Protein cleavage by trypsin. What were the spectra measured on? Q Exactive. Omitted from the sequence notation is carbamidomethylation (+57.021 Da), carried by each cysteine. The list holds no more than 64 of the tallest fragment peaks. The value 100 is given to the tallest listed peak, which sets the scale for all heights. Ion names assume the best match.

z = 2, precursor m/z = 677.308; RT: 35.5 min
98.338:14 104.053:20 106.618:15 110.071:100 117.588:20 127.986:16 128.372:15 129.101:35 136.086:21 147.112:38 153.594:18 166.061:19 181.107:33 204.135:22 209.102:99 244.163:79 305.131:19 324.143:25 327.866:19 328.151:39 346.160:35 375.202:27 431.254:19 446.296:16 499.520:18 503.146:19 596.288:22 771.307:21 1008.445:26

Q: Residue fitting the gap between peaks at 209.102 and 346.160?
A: A residue mass of 137.059, that of histidine (H), matches the observed gap of 137.058.

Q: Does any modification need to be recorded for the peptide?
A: No, none to report.

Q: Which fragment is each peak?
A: 147.112 = y1, 244.163 = y2, 375.202 = y3, 1008.445 = y8, 209.102 = b2, 346.160 = b3, 129.101 = y1-18, 328.151 = b3-18, 181.107 = a2, 324.143 = internal HW, 104.053 = immonium M, 110.071 = immonium H

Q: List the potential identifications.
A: AHHWEFGNMPK (99%)

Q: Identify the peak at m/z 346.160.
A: The identity of the m/z 346.160 peak is b3: the first 3 residues (AHH), charge 1+.

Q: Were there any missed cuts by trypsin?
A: It has none.